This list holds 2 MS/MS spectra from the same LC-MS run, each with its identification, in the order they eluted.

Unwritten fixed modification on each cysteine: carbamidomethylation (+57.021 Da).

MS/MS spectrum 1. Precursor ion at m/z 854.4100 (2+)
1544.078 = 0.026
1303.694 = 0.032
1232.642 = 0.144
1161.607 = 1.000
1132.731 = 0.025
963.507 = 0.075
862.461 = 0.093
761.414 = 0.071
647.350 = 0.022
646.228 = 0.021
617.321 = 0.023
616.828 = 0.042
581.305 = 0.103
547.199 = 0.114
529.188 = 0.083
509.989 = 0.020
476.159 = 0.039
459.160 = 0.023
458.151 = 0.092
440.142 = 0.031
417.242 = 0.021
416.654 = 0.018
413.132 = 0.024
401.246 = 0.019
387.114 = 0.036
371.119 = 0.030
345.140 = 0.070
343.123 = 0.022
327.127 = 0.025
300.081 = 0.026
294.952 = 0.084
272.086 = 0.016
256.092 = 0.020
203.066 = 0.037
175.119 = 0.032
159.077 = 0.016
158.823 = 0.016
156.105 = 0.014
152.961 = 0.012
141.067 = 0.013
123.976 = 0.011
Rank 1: DSDSAAPTTTSGTVLER (90%)
From protein: E3 ubiquitin-protein ligase UBR4 (UBR4, Q5T4S7)
Location: 2461-2477
Observed mass: 1706.805 Da
Explained peaks:
1544.078 = 0.026 "unknown"
1303.694 = 0.032 "y(13)"
1232.642 = 0.144 "y(12)"
1161.607 = 1.000 "y(11)"
1132.731 = 0.025 "unknown"
963.507 = 0.075 "y(9)"
862.461 = 0.093 "y(8)"
761.414 = 0.071 "y(7)"
647.350 = 0.022 "unknown"
646.228 = 0.021 "unknown"
617.321 = 0.023 "unknown"
616.828 = 0.042 "y(12)^2"
581.305 = 0.103 "y(11)^2"
547.199 = 0.114 "b(6)"
529.188 = 0.083 "b(6)-H2O"
509.989 = 0.020 "unknown"
476.159 = 0.039 "b(5)"
459.160 = 0.023 "unknown"
458.151 = 0.092 "b(5)-H2O"
440.142 = 0.031 "unknown"
417.242 = 0.021 "y(3)"
416.654 = 0.018 "unknown"
413.132 = 0.024 "unknown"
401.246 = 0.019 "unknown"
387.114 = 0.036 "b(4)-H2O"
371.119 = 0.030 "unknown"
345.140 = 0.070 "internal DSAA"
343.123 = 0.022 "unknown"
327.127 = 0.025 "unknown"
300.081 = 0.026 "b(3)-H2O"
294.952 = 0.084 "unknown"
272.086 = 0.016 "unknown"
256.092 = 0.020 "unknown"
203.066 = 0.037 "b(2)"
175.119 = 0.032 "y(1)"
159.077 = 0.016 "internal SA"
158.823 = 0.016 "unknown"
156.105 = 0.014 "unknown"
152.961 = 0.012 "unknown"
141.067 = 0.013 "internal SA-H2O"
123.976 = 0.011 "unknown"

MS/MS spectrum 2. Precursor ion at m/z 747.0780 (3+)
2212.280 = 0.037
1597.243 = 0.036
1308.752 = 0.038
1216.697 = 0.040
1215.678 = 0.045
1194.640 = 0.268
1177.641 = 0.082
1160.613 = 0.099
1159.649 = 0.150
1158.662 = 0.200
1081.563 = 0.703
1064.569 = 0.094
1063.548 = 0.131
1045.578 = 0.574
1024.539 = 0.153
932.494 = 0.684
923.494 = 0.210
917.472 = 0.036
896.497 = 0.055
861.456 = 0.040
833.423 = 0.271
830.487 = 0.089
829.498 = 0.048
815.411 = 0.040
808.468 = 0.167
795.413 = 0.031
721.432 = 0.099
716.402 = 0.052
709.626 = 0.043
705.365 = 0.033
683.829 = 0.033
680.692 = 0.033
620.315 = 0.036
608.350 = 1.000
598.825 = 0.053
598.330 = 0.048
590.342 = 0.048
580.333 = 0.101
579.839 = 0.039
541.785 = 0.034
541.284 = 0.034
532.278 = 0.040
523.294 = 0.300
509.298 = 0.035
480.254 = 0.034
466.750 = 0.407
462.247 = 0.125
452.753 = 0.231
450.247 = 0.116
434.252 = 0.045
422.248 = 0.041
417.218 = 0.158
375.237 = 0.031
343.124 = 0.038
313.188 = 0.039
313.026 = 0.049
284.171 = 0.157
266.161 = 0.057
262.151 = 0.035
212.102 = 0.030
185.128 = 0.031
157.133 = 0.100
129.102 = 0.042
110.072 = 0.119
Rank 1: AIQHPGTQVLIGTDSIPNLHK (99%)
From protein: E3 ubiquitin-protein ligase UBR4 (UBR4, Q5T4S7)
Location: 4730-4750
Observed mass: 2238.212 Da
Explained peaks:
2212.280 = 0.037 "unknown"
1597.243 = 0.036 "unknown"
1308.752 = 0.038 "unknown"
1216.697 = 0.040 "unknown"
1215.678 = 0.045 "b(12)"
1194.640 = 0.268 "y(11)"
1177.641 = 0.082 "unknown"
1160.613 = 0.099 "unknown"
1159.649 = 0.150 "unknown"
1158.662 = 0.200 "b(11)"
1081.563 = 0.703 "y(10)"
1064.569 = 0.094 "unknown"
1063.548 = 0.131 "y(10)-H2O"
1045.578 = 0.574 "b(10)"
1024.539 = 0.153 "y(9)"
932.494 = 0.684 "b(9)"
923.494 = 0.210 "y(8)"
917.472 = 0.036 "unknown"
896.497 = 0.055 "unknown"
861.456 = 0.040 "unknown"
833.423 = 0.271 "b(8)"
830.487 = 0.089 "unknown"
829.498 = 0.048 "unknown"
815.411 = 0.040 "b(8)-H2O"
808.468 = 0.167 "y(7)"
795.413 = 0.031 "unknown"
721.432 = 0.099 "y(6)"
716.402 = 0.052 "unknown"
709.626 = 0.043 "unknown"
705.365 = 0.033 "b(7)"
683.829 = 0.033 "unknown"
680.692 = 0.033 "unknown"
620.315 = 0.036 "unknown"
608.350 = 1.000 "y(5)"
598.825 = 0.053 "unknown"
598.330 = 0.048 "unknown"
590.342 = 0.048 "unknown"
580.333 = 0.101 "unknown"
579.839 = 0.039 "b(11)^2"
541.785 = 0.034 "y(10)^2 isotope"
541.284 = 0.034 "y(10)^2"
532.278 = 0.040 "y(10)-H2O^2"
523.294 = 0.300 "b(10)^2"
509.298 = 0.035 "unknown"
480.254 = 0.034 "unknown"
466.750 = 0.407 "b(9)^2"
462.247 = 0.125 "y(8)^2"
452.753 = 0.231 "unknown"
450.247 = 0.116 "b(4)"
434.252 = 0.045 "unknown"
422.248 = 0.041 "a(4)"
417.218 = 0.158 "b(8)^2"
375.237 = 0.031 "unknown"
343.124 = 0.038 "unknown"
313.188 = 0.039 "b(3)"
313.026 = 0.049 "unknown"
284.171 = 0.157 "y(2)"
266.161 = 0.057 "y(2)-H2O"
262.151 = 0.035 "unknown"
212.102 = 0.030 "internal PN"
185.128 = 0.031 "b(2)"
157.133 = 0.100 "a(2)"
129.102 = 0.042 "y(1)-H2O"
110.072 = 0.119 "Imm-H"

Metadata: Sampled organism(s): Homo sapiens. Fragmented by HCD.